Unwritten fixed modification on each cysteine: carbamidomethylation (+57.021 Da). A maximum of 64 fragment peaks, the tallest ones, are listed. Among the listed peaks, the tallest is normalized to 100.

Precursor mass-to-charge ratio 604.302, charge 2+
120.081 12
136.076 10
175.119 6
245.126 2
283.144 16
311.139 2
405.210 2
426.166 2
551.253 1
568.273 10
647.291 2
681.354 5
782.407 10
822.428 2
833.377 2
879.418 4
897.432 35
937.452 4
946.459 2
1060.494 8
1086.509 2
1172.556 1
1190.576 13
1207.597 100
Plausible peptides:
1. NRDNFWLSR (90%)
Modified residues: none; Formula: C53H78N18O15; Theoretical neutral mass: 1206.5894 Da; Matched intensity: 52%; Measured neutral mass: 1206.589 Da; Residues the ladder does not order: N1-R2, N4-F5
Labelled peaks:
* 1207.60 = prec
* 120.08 = imm(F)
* 175.12 = y1
* 937.45 = y7
* 833.38 = b6
* 647.29 = b5
* 822.43 = y6
* 946.46 = b7
* 245.13 = y2-NH3

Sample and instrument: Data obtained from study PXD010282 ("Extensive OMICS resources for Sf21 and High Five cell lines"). Organisms in this study: Spodoptera frugiperda and Trichoplusia ni. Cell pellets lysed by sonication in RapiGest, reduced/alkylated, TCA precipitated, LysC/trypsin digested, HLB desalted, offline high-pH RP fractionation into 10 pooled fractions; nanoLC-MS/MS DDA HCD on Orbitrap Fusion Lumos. Recorded for this sample: strain: High Five; material: cells; extract: tryptic peptides, high pH reversed-phase prefractionated; method: MaxQuant Andromeda peak list, HCD FTMS. Proteins were subjected to digestion with trypsin. Multiply charged fragments may be listed at their singly charged m/z, since the data were charge-deconvoluted.